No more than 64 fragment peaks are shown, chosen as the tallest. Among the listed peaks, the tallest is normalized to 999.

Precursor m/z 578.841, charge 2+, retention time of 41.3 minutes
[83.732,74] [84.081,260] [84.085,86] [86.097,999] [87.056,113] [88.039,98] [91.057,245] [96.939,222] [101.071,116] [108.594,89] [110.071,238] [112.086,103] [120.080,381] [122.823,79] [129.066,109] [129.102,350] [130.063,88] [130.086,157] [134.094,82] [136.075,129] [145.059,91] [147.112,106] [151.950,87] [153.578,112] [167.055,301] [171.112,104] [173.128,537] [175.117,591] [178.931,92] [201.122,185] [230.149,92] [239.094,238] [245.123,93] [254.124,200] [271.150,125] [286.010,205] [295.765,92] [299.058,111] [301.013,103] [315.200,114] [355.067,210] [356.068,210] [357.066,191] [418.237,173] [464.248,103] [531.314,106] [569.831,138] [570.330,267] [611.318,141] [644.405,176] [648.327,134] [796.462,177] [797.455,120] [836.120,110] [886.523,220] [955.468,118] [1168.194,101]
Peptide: NRLELLGVSR, 0.99
Share of listed intensity explained: 33% | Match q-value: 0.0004 | Protein: Putative Cation efflux system protein CzcB (NITMOv2_3909, A0A0K2GH59) | Residues: 184-193 | Taxon: Nitrospira moscoviensis
Explained peaks: Imm-L/I (86.097); a1 (87.056); Imm-R-NH3 (112.086); y1 (175.117); y2-NH3 (245.123); b2-NH3 (254.124); b2 (271.150); y4 (418.237); precursor-H2O 2+ (569.831); precursor-NH3 2+ (570.330); y6 (644.405); b7 (796.462); y8 (886.523)

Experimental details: Taxon: Nitrospira moscoviensis. The sample: run type: fraction series; strain: M-1; genome: NZ_CP011801.1; material: cells; medium: NOB mineral salts medium with nitrite; setting: membrane bioreactor, steady state; extract: soluble protein fraction, high pH reversed-phase fractionated; fraction: high pH fraction 5. Protein cleavage by trypsin. The instrument used was Q Exactive.